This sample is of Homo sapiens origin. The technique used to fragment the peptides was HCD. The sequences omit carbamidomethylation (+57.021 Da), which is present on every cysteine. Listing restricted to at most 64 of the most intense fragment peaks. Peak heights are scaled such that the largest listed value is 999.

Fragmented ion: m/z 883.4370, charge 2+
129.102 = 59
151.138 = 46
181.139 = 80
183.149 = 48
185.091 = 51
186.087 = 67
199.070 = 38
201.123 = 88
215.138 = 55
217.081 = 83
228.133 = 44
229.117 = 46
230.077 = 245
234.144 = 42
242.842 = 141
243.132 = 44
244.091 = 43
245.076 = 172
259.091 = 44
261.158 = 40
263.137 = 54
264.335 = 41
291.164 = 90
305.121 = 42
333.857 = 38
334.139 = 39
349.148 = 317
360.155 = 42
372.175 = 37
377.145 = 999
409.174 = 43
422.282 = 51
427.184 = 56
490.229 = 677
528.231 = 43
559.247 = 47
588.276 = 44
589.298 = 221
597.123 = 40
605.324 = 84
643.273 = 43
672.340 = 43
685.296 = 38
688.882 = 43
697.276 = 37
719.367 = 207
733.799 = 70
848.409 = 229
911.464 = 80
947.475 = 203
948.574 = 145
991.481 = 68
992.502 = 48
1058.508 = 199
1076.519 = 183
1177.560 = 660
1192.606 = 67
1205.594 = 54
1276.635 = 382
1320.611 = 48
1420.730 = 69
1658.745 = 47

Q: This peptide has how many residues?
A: Length: 17 residues.

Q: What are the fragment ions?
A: 234.144 (y2 +SK), 291.164 (y3 +G), 605.324 (y7), 719.367 (y8 +N), 848.409 (y9 +E), 947.475 (y10 +V), 1076.519 (y11 +E), 1177.560 (y12 +T), 1276.635 (y13 +V), 230.077 (b2 +[Carbamyl]-AD), 377.145 (b3 +F), 490.229 (b4 +L), 589.298 (b5 +V), 129.102 (y1-H2O), 1058.508 (y11-H2O), 672.340 (b6-H2O), 349.148 (a3), 201.123 (int. VT), 229.117 (int. EV), 244.091 (int. EN), 261.158 (int. FL)

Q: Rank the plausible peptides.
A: [Carbamyl]-ADFLVTEVENGGSLGSK
Confidence: almost certain, 99%

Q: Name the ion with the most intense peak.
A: The peak at m/z 377.145 is assigned to b3, which represents the first 3 residues (ADF), charge 1+.

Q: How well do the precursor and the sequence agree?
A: With a calculated m/z of 883.4338, the error comes to +3.6 ppm.